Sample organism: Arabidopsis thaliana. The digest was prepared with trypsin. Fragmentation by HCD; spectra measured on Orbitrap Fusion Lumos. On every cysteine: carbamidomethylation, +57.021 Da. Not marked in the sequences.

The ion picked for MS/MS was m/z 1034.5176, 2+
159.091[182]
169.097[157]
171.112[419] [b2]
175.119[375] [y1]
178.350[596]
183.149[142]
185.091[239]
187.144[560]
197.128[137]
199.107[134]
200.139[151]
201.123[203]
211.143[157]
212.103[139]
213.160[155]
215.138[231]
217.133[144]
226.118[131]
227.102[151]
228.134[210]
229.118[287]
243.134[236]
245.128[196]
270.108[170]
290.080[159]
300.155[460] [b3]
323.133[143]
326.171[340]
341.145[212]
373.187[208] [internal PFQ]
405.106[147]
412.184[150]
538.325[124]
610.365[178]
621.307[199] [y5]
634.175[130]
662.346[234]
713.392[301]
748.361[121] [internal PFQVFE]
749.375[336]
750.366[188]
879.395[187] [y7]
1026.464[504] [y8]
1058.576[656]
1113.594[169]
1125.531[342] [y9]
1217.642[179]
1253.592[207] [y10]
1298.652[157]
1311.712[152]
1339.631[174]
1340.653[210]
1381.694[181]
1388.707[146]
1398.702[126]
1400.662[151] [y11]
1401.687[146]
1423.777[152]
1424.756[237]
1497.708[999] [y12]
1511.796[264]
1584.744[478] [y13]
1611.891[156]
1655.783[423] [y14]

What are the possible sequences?
GIEIASPFQVFEEGNQFR
Probability correct: 90%

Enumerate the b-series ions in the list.
b2 and b3.